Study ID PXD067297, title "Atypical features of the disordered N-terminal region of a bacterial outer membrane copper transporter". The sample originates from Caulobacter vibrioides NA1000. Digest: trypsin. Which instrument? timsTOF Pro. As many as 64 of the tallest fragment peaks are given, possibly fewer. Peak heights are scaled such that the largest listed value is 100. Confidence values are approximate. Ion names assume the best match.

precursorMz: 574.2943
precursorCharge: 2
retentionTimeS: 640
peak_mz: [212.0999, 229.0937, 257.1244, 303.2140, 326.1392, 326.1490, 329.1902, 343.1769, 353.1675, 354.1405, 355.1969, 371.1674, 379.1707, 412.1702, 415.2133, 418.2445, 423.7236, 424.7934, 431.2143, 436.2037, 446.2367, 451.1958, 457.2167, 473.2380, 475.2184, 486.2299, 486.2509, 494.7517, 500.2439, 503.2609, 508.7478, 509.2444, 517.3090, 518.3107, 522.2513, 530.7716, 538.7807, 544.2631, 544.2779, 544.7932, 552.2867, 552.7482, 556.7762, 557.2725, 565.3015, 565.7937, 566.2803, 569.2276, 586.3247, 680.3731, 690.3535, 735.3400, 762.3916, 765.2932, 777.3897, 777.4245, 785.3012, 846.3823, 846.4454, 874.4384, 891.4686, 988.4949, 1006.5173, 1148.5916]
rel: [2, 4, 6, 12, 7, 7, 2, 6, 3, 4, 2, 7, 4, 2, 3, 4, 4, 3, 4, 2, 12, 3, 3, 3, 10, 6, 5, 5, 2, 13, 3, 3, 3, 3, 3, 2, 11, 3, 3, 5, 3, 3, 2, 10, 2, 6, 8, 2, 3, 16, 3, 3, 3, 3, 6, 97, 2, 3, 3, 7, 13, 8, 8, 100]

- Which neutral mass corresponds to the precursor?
  1146.574 Da, i.e. (m/z − 1.00728) × 2.

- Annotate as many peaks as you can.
  int(NN) 229.0937 | b3 257.1244 | y2 303.2140 | b4-NH3 354.1405 | b4 371.1674 | y3 418.2445 | y7 2+ 446.2367 | b5-NH3 451.1958 | int(PYVD) 475.2184 | y8 2+ 503.2609 | y4 517.3090 | y9 2+ 538.7807 | y5 680.3731 | y6 777.4245 | y7-NH3 874.4384 | y7 891.4686

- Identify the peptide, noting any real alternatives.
  AANNPYVDKR
Chance of being right: 99%
Other candidates: none in contention

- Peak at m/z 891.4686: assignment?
  That's y7 at m/z 891.4686, in other words the last 7 residues (NPYVDKR), charge 1+.